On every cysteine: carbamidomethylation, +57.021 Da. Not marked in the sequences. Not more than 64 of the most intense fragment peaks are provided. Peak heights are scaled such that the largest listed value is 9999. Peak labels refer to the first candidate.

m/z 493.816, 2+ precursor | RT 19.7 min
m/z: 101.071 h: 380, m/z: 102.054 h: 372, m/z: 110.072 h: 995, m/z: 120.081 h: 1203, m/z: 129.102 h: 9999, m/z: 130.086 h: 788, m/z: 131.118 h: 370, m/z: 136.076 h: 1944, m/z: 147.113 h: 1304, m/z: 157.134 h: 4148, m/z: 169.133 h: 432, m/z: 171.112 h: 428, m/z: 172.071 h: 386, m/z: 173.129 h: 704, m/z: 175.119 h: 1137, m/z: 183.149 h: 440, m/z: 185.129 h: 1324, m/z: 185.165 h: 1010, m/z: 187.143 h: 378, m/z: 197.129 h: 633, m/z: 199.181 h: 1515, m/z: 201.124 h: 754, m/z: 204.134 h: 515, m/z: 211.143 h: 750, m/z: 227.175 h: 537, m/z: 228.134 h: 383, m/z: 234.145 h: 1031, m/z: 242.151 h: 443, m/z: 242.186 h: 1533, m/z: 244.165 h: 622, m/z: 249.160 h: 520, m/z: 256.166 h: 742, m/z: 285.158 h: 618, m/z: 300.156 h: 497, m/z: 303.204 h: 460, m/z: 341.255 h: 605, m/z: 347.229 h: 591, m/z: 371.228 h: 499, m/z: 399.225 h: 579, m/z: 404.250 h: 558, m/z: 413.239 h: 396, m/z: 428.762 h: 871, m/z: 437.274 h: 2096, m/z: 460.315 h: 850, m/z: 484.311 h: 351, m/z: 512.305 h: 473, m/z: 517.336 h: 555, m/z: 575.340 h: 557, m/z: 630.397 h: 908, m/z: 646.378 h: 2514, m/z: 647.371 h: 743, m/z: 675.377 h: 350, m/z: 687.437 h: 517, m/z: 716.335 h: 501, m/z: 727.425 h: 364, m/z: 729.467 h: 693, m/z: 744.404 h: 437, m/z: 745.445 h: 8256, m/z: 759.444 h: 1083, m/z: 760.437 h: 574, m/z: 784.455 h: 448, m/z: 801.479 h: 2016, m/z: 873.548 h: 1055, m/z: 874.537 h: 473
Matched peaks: y1 +K = 147.113, y2 +S = 234.145, y3 +L = 347.229, y4 +L = 460.315, y5 +D = 575.340, y6 +A = 646.378, y7 +V = 745.445, y8 +K = 873.548, y8(2+) = 437.274, b2 +IK = 242.186, b3 +V = 341.255, y1-H2O = 129.102, y1-NH3 = 130.086, y8-NH3(2+) = 428.762, int. ADL = 300.156, int. VADL = 399.225, int. ADLL = 413.239
Best match: IKVADLLSK
Assignment confidence: very high, 99%
Other contenders: none
PTMs: none; Formula: C45H83N11O13; Calculated monoisotopic mass: 985.6172 Da; Share of listed intensity explained: 48%; Stretches of unproven order: none
Looks chimeric with: AINGLLTVGK, charge 2, m/z 493.31; its peaks: b2 = 185.129, y2 = 204.134, y3 = 303.204, y4 = 404.250, y5 = 517.336, y7 = 687.437, y8 = 801.479

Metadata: Sample source (organism): Vibrio cholerae O1 biovar El Tor str. N16961. Experimental condition: strain: N16961; material: membrane fraction; fraction: gel band 10. The digest was prepared with trypsin. MS instrument: Orbitrap Fusion Lumos.